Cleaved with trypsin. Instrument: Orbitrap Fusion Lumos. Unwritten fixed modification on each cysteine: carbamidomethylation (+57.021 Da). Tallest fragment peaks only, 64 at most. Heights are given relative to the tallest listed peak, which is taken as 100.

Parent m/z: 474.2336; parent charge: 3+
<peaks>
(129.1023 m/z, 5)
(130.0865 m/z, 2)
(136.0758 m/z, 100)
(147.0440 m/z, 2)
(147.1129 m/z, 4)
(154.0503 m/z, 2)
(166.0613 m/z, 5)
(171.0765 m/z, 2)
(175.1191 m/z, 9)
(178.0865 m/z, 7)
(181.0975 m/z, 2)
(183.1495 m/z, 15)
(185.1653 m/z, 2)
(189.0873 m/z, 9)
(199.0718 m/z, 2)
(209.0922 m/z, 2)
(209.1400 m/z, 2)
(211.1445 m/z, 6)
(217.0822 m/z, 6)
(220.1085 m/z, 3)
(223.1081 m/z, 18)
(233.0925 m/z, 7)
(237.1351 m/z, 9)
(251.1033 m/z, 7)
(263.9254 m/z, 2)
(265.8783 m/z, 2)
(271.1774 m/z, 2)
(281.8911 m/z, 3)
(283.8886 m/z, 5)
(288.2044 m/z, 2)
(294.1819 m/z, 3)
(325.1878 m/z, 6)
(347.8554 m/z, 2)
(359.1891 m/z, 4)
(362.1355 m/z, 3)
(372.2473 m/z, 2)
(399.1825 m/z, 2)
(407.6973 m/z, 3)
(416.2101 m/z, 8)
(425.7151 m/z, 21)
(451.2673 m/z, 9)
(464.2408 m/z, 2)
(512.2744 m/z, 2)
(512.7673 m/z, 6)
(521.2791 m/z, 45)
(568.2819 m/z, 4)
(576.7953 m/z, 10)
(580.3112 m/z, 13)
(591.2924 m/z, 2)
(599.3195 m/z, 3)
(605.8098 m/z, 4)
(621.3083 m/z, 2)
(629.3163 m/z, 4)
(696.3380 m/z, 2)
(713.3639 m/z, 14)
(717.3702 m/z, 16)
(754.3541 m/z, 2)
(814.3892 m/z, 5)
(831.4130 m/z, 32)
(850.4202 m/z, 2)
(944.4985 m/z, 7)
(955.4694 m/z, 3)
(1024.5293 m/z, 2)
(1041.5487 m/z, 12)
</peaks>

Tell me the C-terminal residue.
Arginine [R].

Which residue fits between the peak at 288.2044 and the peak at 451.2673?
Measured gap 163.0629 versus residue mass 163.0633: a match to tyrosine (Y).

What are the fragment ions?
y1 +R	175.1191
y2 +L	288.2044
y3 +Y	451.2673
y4 +E	580.3112
y5 +H	717.3702
y5++	359.1891
y6 +N	831.4130
y6++	416.2101
y7 +I	944.4985
y8 +P	1041.5487
y8++	521.2791
y8+++	347.8554
y10++ +SE	629.3163
b2 +YS	251.1033
y2-NH3	271.1774
y6-NH3	814.3892
y6-NH3++	407.6973
y7-NH3++	464.2408
y8-NH3	1024.5293
y8-H2O++	512.2744
y8-NH3++	512.7673
y9-H2O++	576.7953
b2-H2O	233.0925
b3-H2O	362.1355
a2	223.1081
int. PI-CO	183.1495
int. SE-CO	189.0873
int. SE-H2O	199.0718
int. PI	211.1445
int. SE	217.0822
int. PIN	325.1878
int. PINHE	591.2924
int. PINHEY	754.3541
Y immonium	136.0758

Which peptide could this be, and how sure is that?
YSEPINHEYLR (confidence 0.99)